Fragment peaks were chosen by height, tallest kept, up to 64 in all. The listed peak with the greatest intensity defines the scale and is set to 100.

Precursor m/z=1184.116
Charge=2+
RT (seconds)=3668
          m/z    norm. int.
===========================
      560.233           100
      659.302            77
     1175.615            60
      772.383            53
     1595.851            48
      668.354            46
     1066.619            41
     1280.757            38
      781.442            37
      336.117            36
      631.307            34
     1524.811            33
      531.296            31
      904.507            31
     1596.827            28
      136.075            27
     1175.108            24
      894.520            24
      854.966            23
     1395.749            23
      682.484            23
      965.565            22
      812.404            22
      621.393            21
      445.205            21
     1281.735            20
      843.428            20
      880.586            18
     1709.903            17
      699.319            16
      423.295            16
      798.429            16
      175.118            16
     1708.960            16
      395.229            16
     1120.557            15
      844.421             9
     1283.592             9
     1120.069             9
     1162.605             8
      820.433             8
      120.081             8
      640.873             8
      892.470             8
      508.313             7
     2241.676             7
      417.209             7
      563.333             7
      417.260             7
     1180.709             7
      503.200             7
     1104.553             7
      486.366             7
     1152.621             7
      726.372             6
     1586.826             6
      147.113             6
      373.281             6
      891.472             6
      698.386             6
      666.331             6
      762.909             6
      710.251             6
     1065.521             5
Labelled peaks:
imm Y	136.075
y1	147.113
GYD internal	336.117
a4	417.209
y3	417.260
b4	445.205
y4	531.296
b5	560.233
a6	631.307
y11++	640.873
b6	659.302
y5	668.354
y12++	698.386
y13++	762.909
b7	772.383
y6	781.442
y14++	798.429
b8	843.428
y15++	854.966
y7	894.520
y16++	904.507
y8	965.565
y9	1066.619
y20-NH3++	1120.069
precursor-H2O++	1175.108
precursor-NH3++	1175.615
y11	1280.757
b12-H2O	1283.592
y12	1395.749
y13	1524.811
b15	1586.826
y14	1595.851
y15	1708.960
Matches: {"[Gln->pyro-Glu]-QIGYDVLAEDTITALLHNNRK": "secure, 99%"}
Intensity explained: 72%
Backbone bonds with an ion: 15 of 20
Protein match: Inositol 1,4,5-trisphosphate-gated calcium channel ITPR1 (ITPR1, Q14643)
Residues: 584-604
Organism: Homo sapiens
Observed mass: 2366.217 Da
Residues the ladder does not order: Q1-Y4, T11-I12, N19-R20

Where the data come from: Sample source (organism): Homo sapiens. The proteins were cleaved with trypsin. Fragmentation mode: HCD.